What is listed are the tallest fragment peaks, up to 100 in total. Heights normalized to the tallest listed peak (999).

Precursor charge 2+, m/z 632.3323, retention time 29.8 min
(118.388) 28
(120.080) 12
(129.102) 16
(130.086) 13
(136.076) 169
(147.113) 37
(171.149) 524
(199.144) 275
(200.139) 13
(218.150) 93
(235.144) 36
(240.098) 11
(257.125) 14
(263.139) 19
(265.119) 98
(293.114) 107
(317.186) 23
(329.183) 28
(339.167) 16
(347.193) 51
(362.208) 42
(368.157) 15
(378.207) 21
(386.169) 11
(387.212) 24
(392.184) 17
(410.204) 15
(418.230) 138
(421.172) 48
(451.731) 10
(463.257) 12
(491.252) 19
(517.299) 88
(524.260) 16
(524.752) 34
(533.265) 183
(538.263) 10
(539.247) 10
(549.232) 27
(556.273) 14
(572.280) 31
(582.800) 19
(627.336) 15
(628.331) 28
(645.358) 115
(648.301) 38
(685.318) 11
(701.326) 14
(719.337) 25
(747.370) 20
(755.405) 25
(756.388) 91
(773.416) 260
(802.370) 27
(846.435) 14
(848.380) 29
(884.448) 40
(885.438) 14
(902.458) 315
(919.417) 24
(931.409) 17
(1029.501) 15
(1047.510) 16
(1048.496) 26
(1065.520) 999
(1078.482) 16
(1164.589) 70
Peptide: VVYEQQVAEAK - very high
Elemental formula: C56H90N14O19 | Precursor error: -0.5 ppm | Intensity explained: 92% | Bond coverage: 10 of 10 | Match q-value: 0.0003 | Observed mass: 1262.650 Da
Assigned peaks: [(1065.520, "y9"), (171.149, "a2"), (902.458, "y8"), (199.144, "b2"), (773.416, "y7"), (533.265, "y9++"), (136.076, "immonium Y"), (418.230, "y4"), (645.358, "y6"), (293.114, "int(YE)"), (265.119, "int(YE-CO)"), (218.150, "y2"), (756.388, "y7-NH3"), (517.299, "y5"), (1164.589, "y10"), (347.193, "y3"), (421.172, "int(YEQ)"), (362.208, "b3"), (884.448, "y8-H2O"), (147.113, "y1"), (235.144, "int(VY-CO)"), (524.752, "y9-NH3++"), (329.183, "y3-H2O"), (628.331, "y6-NH3"), (549.232, "int(YEQQ)"), (1048.496, "y9-NH3"), (755.405, "y7-H2O"), (387.212, "y7++"), (378.207, "y7-H2O++"), (747.370, "b6"), (582.800, "y10++"), (491.252, "b4"), (263.139, "int(VY)"), (392.184, "int(VYE)"), (1047.510, "y9-H2O"), (524.260, "y9-H2O++"), (129.102, "y1-H2O"), (368.157, "int(EQQ-H2O)"), (1029.501, "b9-NH3"), (846.435, "b7"), (885.438, "y8-NH3"), (257.125, "int(QQ)"), (130.086, "y1-NH3"), (200.139, "y2-H2O"), (463.257, "a4"), (386.169, "int(EQQ)"), (451.731, "y8++")]
Probable co-eluting peptide: SPFETEPENGR (2+, m/z 631.79): y5 572.280, y6 701.326, y7 802.370, y8 931.409, y9 1078.482

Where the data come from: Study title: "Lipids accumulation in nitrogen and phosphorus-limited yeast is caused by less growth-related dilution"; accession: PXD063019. The study's record names Yarrowia lipolytica and Rhodotorula toruloides. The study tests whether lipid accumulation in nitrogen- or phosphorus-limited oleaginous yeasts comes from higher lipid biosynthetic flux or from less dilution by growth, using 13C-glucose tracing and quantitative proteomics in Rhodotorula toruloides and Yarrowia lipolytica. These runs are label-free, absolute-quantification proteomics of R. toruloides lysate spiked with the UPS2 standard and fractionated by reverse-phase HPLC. Conditions of this sample: strain: IFO0880; material: cells; method: label-free data-dependent acquisition, Orbitrap Fusion Lumos. Digestion: trypsin. Precursors were fragmented using HCD.